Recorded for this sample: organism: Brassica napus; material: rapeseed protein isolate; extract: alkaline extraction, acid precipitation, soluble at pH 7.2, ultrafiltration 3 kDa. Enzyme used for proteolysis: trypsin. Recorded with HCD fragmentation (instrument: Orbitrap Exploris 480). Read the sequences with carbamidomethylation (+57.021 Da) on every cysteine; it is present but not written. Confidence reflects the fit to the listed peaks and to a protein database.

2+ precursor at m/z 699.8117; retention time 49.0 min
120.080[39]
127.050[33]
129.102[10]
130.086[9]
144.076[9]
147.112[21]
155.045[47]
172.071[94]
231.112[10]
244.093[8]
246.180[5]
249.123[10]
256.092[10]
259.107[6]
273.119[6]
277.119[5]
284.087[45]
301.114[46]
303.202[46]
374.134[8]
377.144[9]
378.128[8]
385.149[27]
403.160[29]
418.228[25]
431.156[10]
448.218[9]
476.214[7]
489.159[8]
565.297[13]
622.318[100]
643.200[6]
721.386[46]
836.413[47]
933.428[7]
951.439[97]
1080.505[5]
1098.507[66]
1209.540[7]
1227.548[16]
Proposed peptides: {"GNEFDDVGFDGVK": "99%"}
Mods: none
Error: -0.8 ppm
Intensity explained: 86%
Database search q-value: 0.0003
Order not shown by the fragments: G1-N2
Identified fragments:
imm. F: 120.080
y1-H2O: 129.102
y1-NH3: 130.086
a2: 144.076
y1: 147.112
b2-NH3: 155.045
b2: 172.071
internal-NE: 244.093
y2: 246.180
internal-EF-CO: 249.123
internal-EF-H2O: 259.107
a3: 273.119
internal-EF: 277.119
b3-NH3: 284.087
b3: 301.114
y3: 303.202
internal-GFDG: 377.144
internal-FDD: 378.128
y4: 418.228
b4-NH3: 431.156
y5: 565.297
y6: 622.318
y7: 721.386
y8: 836.413
y9-H2O: 933.428
y9: 951.439
y10-H2O: 1080.505
y10: 1098.507
y11-H2O: 1209.540
y11: 1227.548